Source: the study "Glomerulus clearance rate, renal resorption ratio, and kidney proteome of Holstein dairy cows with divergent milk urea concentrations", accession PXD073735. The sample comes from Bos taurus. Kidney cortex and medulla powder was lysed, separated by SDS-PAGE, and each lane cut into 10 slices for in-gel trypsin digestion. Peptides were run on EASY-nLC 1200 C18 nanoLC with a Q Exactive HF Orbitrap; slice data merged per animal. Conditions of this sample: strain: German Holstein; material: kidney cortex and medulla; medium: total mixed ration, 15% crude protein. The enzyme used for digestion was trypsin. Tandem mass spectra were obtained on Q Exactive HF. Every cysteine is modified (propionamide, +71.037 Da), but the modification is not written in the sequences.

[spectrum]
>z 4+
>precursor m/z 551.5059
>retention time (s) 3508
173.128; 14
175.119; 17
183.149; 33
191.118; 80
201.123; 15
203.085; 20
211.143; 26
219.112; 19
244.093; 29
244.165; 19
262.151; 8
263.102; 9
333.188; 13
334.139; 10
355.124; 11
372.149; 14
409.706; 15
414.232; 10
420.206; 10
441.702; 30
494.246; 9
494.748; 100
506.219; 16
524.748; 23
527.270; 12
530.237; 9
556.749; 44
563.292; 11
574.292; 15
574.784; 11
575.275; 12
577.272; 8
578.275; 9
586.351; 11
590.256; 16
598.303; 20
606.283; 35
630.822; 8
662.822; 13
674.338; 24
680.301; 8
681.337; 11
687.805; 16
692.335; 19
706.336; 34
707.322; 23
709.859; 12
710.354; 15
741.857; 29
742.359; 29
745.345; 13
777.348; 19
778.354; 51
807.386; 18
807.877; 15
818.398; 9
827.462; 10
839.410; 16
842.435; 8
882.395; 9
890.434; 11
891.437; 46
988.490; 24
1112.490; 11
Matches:
- AFDQQMASLVTEHM[Oxidation]AGHGTR - 99%
PTMs: oxidation on M14
Molecular formula: C91H143N29O31S2
Calculated monoisotopic mass: 2201.9946 Da
Precursor error: -0.1 ppm
Explained intensity: 46%
Backbone bonds with an ion: 15 of 19
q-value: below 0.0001
Interpreted peaks:
- 175.12: y1 +R
- 333.19: y3 +GT
- 527.27: y5 +GH
- 598.30: y6 +A
- 745.35: y7 +M[Oxidation]
- 882.40: y8 +H
- 441.70: y8^2+
- 506.22: y9^2+ +E
- 1112.49: y10 +T
- 556.75: y10^2+
- 606.28: y11^2+ +V
- 662.82: y12^2+ +L
- 706.34: y13^2+ +S
- 741.86: y14^2+ +A
- 807.39: y15^2+ +M
- 219.11: b2 +AF
- 334.14: b3 +D
- 590.26: b5 +QQ
- 818.40: y8-CH4SO
- 409.71: y8-CH4SO^2+
- 524.75: y10-CH4SO^2+
- 630.82: y12-CH4SO^2+
- 674.34: y13-CH4SO^2+
- 709.86: y14-CH4SO^2+
- 191.12: a2
- 372.15: internal DQQ
- 710.35: y14-CH4SO^2+ isotope
- 742.36: y14^2+ isotope